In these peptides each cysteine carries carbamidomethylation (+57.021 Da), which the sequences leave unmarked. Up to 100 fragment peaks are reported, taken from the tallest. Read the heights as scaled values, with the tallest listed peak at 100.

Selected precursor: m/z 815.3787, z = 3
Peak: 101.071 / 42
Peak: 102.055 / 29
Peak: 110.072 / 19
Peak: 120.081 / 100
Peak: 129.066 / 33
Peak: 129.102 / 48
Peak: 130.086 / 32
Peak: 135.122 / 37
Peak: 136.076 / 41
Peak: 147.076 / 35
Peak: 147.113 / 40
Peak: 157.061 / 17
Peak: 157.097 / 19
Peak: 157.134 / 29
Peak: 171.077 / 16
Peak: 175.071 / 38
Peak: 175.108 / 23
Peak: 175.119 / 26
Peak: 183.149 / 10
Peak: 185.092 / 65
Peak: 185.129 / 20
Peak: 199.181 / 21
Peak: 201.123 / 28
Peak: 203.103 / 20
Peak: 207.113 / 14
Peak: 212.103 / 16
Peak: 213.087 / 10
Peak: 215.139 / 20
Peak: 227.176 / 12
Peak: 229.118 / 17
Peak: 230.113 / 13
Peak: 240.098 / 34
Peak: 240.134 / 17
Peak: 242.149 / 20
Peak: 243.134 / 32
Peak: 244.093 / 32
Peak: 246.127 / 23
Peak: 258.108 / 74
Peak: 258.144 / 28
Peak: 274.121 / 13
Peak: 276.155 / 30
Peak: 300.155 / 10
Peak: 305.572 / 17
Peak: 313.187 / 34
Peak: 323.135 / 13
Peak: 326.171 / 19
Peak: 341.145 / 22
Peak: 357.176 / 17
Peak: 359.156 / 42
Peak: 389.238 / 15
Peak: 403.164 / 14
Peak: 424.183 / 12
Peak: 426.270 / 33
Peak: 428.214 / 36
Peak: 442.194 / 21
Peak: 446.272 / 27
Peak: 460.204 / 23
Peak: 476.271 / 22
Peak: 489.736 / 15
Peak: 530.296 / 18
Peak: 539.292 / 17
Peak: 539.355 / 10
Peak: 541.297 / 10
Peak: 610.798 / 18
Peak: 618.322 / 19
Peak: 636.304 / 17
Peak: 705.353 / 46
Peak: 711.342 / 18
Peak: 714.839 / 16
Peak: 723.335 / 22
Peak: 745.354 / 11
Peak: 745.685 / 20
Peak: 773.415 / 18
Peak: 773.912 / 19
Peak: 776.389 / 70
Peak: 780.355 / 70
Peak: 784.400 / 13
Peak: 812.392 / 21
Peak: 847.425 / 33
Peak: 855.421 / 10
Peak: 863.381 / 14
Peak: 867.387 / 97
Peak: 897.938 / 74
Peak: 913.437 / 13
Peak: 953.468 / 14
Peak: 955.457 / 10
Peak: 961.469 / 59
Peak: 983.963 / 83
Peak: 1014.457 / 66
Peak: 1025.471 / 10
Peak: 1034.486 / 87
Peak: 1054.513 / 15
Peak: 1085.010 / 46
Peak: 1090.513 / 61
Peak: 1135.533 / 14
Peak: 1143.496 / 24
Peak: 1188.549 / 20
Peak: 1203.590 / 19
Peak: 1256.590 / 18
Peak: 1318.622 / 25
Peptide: SSTTTGDGRPLDIEFSGSCSLEK
ID confidence: 99%
PTMs: only the fixed ones
Elemental formula: C100H162N28O41S
Theoretical neutral mass: 2443.1173 Da
Matched intensity: 50%
Bond coverage: 17 of 22
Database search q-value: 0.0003
Precursor neutral mass: 2443.114 Da
Specificity: one end was not made by the enzyme
Order not shown by the fragments: G8-R9, P10-D12
Ion assignments: 147.113 (y1), 276.155 (y2), 389.238 (y3), 476.271 (y4), 636.304 (y5), 723.335 (y6), 780.355 (y7), 867.387 (y8), 1014.457 (y9), 1143.496 (y10), 1256.590 (y11), 897.938 (y16 2+), 955.457 (y17 2+), 983.963 (y18 2+), 1034.486 (y19 2+), 1135.533 (y21 2+), 175.071 (b2), 863.381 (b9), 1188.549 (b12), 129.102 (y1-H2O), 130.086 (y1-NH3), 258.144 (y2-H2O), 1025.471 (y19-H2O 2+), 157.061 (b2-H2O), 258.108 (b3-H2O), 359.156 (b4-H2O), 460.204 (b5-H2O), 147.076 (a2), 175.108 (TT-CO internal), 185.092 (TT-H2O internal), 201.123 (SL internal), 203.103 (TT internal), 215.139 (IE-CO internal), 229.118 (LD internal), 243.134 (IE internal), 326.171 (PLD internal), 102.055 (imm(E)), 120.081 (imm(F))

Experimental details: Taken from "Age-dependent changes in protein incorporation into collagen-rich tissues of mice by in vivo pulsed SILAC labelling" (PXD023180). The sample was obtained from Mus musculus. The sample: treatment: pulsed SILAC heavy lysine diet. The protein sample was treated with trypsin for digestion. Fragmentation: HCD.